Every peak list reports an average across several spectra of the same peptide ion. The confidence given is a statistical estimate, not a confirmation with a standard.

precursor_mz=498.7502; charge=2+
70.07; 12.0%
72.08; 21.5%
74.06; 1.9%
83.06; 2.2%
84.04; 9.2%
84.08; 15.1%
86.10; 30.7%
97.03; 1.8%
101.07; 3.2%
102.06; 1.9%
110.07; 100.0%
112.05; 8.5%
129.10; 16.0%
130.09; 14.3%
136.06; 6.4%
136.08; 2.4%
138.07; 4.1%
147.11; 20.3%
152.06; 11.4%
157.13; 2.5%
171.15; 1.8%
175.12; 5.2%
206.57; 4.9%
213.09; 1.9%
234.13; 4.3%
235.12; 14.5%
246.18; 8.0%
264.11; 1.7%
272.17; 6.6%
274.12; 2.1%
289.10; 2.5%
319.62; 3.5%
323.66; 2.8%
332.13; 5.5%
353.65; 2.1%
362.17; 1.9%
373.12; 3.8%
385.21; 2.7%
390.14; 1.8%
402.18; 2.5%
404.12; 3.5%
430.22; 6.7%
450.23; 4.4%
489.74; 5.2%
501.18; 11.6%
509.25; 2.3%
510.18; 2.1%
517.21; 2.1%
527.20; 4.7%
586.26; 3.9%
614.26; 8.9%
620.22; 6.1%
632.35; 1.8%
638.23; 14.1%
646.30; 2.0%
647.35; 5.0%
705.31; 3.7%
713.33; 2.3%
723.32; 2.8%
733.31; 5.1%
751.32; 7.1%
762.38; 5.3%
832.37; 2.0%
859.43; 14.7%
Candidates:
1. HPDC[+57.0215]QIVK	almost certain, 99%
Modifications: carbamidomethylation on C4
Molecular formula: C42H69N13O13S
Calculated mass: 995.4859 Da
Bond coverage: 7 of 7
Source protein: Large ribosomal subunit protein bL36B (ykgO, Q2EEQ2)
Protein positions: 14-21
Residues the ladder does not order: none
Ion assignments: immonium P at 70.07, immonium V at 72.08, immonium Q-17 at 84.04, immonium K-17 at 84.08, immonium L/I at 86.10, immonium Q at 101.07, immonium H at 110.07, y1-18 at 129.10, y1-17 at 130.09, y1 at 147.11, PD internal at 213.09, b2 at 235.12, y2 at 246.18, C[+57.0215]Q internal at 289.10, b5(2+) at 319.62, b3-18 at 332.13, PDC[+57.0215] internal at 373.12, C[+57.0215]QI internal at 402.18, DC[+57.0215]Q internal at 404.12, y7(2+) at 430.22, p-18(2+) at 489.74, PDC[+57.0215]Q internal at 501.18, b4 at 510.18, DC[+57.0215]QI internal at 517.21, PDC[+57.0215]QI internal at 614.26, b5-18 at 620.22, b5 at 638.23, y5 at 647.35, PDC[+57.0215]QIV internal at 713.33, a6 at 723.32, b6-18 at 733.31, b6 at 751.32, y6 at 762.38, b7-18 at 832.37, y7 at 859.43

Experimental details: The sample was obtained from Escherichia coli. Fragmentation: HCD.